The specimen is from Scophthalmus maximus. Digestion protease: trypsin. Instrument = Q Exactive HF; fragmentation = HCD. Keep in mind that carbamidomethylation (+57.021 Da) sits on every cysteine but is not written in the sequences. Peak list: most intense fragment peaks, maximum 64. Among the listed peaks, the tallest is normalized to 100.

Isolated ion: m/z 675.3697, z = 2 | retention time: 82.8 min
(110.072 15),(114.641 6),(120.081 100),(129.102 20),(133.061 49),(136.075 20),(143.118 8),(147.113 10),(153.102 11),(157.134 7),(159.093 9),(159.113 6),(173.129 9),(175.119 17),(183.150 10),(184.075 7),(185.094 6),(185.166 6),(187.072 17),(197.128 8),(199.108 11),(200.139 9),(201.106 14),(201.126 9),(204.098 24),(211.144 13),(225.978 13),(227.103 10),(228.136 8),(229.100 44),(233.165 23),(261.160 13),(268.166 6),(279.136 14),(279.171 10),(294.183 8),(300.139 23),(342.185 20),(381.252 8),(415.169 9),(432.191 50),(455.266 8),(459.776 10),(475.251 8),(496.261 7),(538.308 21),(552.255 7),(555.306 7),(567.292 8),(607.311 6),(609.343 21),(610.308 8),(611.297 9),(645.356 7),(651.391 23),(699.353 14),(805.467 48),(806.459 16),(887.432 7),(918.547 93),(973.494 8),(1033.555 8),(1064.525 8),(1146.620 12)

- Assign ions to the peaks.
  y1 +N 133.061 | y2 +A 204.098 | y4 +PM 432.191 | y7 +PGL 699.353 | b2 +IP 211.144 | b5 +VPM 538.308 | b6 +L 651.391 | b8 +PG 805.467 | b9 +L 918.547 | y2-NH3 187.072 | y4-NH3 415.169 | a2 183.150 | internal-LPG 268.166 | internal-PVP 294.183 | internal-PMA 300.139 | internal-PML 342.185 | internal-LPGL 381.252 | internal-PMLPG 496.261 | internal-PGLPMA 567.292 | internal-PMLPGL 609.343

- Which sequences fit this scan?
  IPVPMLPGLPMAN (99%)

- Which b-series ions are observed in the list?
  b2, b5, b6, b8 and b9.